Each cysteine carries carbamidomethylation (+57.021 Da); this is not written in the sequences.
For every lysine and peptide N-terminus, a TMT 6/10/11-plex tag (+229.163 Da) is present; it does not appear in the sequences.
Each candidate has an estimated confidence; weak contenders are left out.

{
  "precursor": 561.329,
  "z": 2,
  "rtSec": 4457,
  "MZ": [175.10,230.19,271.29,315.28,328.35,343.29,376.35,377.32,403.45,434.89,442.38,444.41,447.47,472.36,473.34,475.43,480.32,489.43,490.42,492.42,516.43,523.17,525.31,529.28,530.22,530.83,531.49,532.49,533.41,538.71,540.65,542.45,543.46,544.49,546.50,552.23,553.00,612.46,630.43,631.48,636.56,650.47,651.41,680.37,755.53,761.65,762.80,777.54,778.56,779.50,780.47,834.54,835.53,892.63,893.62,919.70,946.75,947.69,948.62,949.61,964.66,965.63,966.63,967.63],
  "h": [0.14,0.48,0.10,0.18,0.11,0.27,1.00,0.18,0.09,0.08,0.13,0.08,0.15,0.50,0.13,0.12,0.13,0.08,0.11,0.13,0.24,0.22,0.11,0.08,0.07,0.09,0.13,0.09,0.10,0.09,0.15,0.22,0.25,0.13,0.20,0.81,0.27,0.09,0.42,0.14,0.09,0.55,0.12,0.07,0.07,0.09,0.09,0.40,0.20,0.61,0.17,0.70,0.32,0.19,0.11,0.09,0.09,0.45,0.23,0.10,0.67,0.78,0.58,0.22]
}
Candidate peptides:
1) IESAFGLR - near certain
Matched intensity: 45%
Backbone bonds with an ion: 6 of 7
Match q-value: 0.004
Source protein: Uncharacterized protein (Synpcc7942_1434, Q31NA5)
Species: Synechococcus elongatus
Precursor neutral mass: 1120.643 Da
Order not shown by the fragments: S3-A4
Annotated peaks: 175.10 is y1 | 492.42 is y4 | 650.47 is y6 | 779.50 is y7 | 343.29 is b1 | 472.36 is b2 | 630.43 is b4 | 777.54 is b5 | 834.54 is b6 | 947.69 is b7 | 271.29 is y2-17 | 612.46 is b4-18 | 315.28 is a1 | 444.41 is a2 | 531.49 is a3 | 552.23 is prec-18^2 | 473.34 is b2+i | 631.48 is b4+i | 651.41 is y6+i | 778.56 is b5+i | 780.47 is y7+i | 835.53 is b6+i | 948.62 is b7+i

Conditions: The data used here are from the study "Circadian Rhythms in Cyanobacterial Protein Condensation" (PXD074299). Source organism: Synechococcus elongatus PCC 7942 = FACHB-805. Protease: trypsin. The instrument was Orbitrap Fusion Lumos, and the fragmentation method was CID. Fragment m/z values are accurate only to about 0.5.